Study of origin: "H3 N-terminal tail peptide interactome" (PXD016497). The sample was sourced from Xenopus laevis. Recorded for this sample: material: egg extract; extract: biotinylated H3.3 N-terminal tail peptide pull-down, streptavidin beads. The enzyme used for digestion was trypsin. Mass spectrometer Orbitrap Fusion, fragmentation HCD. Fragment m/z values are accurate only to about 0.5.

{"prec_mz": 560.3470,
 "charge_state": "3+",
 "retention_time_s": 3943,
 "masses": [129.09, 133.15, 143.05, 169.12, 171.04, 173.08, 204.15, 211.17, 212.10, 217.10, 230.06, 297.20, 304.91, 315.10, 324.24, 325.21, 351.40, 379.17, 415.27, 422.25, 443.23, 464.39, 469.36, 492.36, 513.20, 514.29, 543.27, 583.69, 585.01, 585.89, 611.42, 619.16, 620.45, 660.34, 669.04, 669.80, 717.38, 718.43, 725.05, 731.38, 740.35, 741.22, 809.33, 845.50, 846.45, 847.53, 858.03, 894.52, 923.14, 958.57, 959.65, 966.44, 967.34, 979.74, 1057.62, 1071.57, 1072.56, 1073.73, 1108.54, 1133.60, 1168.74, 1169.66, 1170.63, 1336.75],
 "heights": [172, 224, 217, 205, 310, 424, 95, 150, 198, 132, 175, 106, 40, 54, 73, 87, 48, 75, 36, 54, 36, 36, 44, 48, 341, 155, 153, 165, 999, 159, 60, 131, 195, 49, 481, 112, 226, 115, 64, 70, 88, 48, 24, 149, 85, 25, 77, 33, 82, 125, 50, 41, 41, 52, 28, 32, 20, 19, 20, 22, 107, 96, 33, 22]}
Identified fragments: 204.15 [y2] | 717.38 [y7] | 845.50 [y8] | 958.57 [y9] | 1071.57 [y10] | 1168.74 [y11] | 585.01 [y11++] | 1336.75 [y13] | 669.04 [y13++] | 513.20 [y15+++] | 143.05 [b2] | 230.06 [b3] | 129.09 [y1-H2O] | 212.10 [b3-H2O] | 325.21 [b4-H2O] | 620.45 [y6 or y12++] | 718.43 [y7 isotope] | 846.45 [y8 isotope] | 959.65 [y9 isotope] | 1072.56 [y10 isotope] | 1169.66 [y11 isotope]
Candidate sequences:
1. AASIPAPLIKPVVFAGK: 99%
Mods: none
Measured neutral mass: 1678.019 Da
Residues the ladder does not order: P5-A6, P11-A15, G16-K17